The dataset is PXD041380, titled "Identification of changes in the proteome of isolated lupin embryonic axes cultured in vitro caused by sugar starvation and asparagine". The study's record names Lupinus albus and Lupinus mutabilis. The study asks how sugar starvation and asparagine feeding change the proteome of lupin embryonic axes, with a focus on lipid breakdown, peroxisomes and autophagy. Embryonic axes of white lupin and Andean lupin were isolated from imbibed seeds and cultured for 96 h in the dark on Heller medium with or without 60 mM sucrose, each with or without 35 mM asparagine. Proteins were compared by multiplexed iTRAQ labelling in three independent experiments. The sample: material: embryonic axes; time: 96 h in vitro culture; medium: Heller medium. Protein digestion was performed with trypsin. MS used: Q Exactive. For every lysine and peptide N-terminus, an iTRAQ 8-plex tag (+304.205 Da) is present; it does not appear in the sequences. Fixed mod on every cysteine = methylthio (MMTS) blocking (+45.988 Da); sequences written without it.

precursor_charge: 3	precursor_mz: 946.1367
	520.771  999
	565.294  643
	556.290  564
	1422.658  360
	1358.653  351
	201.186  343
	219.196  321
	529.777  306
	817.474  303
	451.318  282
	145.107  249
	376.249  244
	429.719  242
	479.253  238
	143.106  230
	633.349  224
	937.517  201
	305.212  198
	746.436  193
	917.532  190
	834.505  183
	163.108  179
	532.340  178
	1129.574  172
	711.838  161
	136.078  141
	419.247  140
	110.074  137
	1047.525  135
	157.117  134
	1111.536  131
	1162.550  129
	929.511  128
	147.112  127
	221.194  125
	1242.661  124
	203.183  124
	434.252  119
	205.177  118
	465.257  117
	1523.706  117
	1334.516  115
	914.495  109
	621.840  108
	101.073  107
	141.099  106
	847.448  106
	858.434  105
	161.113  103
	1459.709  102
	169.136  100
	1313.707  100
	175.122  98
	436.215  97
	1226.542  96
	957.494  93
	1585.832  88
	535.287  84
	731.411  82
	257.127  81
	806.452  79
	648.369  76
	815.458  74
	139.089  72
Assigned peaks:
520.77 b7-H2O^2
565.29 b8^2
556.29 b8-H2O^2
1422.66 y13
1358.65 y13-CH4SO
529.78 b7^2
376.25 b1
429.72 b5^2
479.25 b6^2
305.21 cleaved tag
1129.57 b8
711.84 y13^2
110.07 H immonium
1162.55 y22^2
1242.66 b9
1523.71 y14
621.84 b9^2
858.43 b5
1459.71 y14-CH4SO
1313.71 b10
175.12 y1
436.22 y4
1226.54 y11
957.49 b6
535.29 y5
731.41 y7-CH4SO
648.37 y6
Best hit: AHTDEVTAIATPVDNSDM[+15.9949]IVSSSR 0.99
Chemical formula: C110[13C]7H194N33[15N]O45S | Calculated monoisotopic mass: 2835.3863 Da | Mass error: +0.7 ppm | Backbone bonds with an ion: 14 of 23 | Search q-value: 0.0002 | Measured neutral mass: 2835.388 Da | Residues whose order the peaks leave open: T3-E5, P12-V13, D14-M18